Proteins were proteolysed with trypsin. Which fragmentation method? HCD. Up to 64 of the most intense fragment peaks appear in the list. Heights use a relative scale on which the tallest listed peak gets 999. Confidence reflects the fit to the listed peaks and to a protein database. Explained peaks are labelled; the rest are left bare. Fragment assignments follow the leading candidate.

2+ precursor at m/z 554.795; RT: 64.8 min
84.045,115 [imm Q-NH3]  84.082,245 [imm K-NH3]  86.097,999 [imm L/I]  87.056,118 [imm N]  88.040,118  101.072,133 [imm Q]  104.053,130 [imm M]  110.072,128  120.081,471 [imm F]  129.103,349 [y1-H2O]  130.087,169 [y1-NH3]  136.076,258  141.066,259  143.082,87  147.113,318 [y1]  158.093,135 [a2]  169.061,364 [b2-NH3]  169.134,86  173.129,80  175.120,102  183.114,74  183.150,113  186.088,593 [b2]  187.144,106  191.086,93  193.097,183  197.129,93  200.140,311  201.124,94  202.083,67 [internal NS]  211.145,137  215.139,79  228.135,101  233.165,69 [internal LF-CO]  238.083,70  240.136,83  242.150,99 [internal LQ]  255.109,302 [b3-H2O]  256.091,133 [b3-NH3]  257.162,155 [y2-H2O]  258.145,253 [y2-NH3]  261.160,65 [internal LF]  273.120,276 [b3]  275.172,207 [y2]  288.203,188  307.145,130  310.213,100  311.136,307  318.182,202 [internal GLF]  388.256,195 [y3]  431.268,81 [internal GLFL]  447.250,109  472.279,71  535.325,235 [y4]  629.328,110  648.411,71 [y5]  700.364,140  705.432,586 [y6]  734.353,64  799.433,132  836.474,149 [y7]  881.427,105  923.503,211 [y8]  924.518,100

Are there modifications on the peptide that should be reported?
None to report.

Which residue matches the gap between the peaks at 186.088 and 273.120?
It works out to 87.032, which fits serine (S) (residue mass 87.032).

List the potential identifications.
  ANSMGLFLQK, probability 0.99
Probably mixed in: VPLVAPEDLR/2 at m/z 554.82, with y1 175.120, b2 197.129, y2 288.203, b3 310.213, y5 629.328, y6 700.364, y7 799.433